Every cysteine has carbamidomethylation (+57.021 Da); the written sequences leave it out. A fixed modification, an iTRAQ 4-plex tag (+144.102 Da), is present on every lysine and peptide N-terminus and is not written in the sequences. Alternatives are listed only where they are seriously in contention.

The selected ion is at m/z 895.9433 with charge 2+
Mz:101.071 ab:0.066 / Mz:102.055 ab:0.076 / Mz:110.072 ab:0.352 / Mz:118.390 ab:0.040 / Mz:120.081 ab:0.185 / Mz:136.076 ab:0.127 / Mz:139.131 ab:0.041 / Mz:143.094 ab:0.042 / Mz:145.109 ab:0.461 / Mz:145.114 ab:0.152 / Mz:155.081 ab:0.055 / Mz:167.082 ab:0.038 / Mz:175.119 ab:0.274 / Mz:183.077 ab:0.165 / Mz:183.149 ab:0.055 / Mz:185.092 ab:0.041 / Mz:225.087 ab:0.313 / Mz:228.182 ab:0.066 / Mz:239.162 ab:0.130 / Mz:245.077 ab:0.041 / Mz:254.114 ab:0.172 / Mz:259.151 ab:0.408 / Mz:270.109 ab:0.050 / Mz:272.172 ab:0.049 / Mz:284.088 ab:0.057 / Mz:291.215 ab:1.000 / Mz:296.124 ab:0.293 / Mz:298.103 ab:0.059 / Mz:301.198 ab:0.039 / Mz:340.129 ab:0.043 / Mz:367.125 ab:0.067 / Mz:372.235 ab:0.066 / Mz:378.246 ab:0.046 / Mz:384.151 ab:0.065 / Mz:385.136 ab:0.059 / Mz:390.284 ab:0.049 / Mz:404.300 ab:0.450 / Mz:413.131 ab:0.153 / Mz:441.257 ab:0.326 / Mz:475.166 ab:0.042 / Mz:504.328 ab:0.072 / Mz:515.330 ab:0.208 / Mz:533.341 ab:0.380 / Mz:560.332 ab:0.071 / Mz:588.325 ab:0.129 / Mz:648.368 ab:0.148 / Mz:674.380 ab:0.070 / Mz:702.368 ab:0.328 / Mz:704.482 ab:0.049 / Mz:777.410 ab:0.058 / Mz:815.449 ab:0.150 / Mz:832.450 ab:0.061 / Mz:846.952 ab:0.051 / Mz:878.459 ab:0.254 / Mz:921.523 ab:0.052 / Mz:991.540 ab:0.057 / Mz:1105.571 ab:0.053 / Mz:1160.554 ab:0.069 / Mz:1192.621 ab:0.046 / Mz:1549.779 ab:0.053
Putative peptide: NLS[Phospho]FNITEDELK
Estimated probability: 0.99
Species: Mus musculus; Stretches of unproven order: S3-N5
Assigned peaks: 102.06 = imm. E, 120.08 = imm. F, 145.11 = tag ion, 245.08 = internal ED, 259.15 = b1, 291.22 = y1, 372.24 = b2, 404.30 = y2, 441.26 = b3-H3PO4, 475.17 = internal TEDE, 515.33 = y3-H2O, 533.34 = y3, 588.33 = b4-H3PO4, 648.37 = y4, 702.37 = b5-H3PO4, 777.41 = y5, 815.45 = b6-H3PO4, 846.95 = precursor-H3PO4^2, 878.46 = y6, 991.54 = y7

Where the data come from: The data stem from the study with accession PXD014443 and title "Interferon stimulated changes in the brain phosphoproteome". Source organism: Mus musculus. Sample details: material: primary astrocytes; extract: singly phosphorylated peptides; fraction: 2. The proteins had been digested by trypsin. Acquisition instrument: Q Exactive.